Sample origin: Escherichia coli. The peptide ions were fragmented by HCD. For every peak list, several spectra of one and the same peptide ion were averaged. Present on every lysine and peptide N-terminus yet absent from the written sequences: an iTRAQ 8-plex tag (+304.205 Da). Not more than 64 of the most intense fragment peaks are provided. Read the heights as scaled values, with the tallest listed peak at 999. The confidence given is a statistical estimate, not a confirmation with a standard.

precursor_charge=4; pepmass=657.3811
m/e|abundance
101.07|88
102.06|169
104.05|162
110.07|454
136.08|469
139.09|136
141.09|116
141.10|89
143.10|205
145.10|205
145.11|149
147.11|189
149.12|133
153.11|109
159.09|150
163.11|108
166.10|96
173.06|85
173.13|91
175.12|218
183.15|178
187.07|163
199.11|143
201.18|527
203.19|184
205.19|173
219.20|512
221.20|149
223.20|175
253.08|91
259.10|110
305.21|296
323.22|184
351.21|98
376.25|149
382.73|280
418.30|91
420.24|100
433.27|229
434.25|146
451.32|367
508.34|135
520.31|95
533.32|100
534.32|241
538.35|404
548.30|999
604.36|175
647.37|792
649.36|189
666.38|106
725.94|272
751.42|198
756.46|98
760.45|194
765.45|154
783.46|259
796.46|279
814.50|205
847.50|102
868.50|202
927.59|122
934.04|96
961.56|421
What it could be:
#1 AGDVITSLN[Deamidated]GKPISSFAALR - 99%
PTMs: deamidation on N9 | Formula: C103[13C]14H196N30[15N]2O35 | Matched intensity: 31% | Bonds covered: 10 of 19 | Protein's organism: Escherichia coli | Residues whose order the peaks leave open: T6-L8, G10-K11, P12-I13, S14-L19
Fragment assignments:
mz,ion
548.30,b3
647.37,b4
961.56,y9
305.21,cleaved tag
725.94,y11++
783.46,y12++
433.27,b2
175.12,y1
751.42,y7
760.45,b5
376.25,b1
934.04,y15++
520.31,a3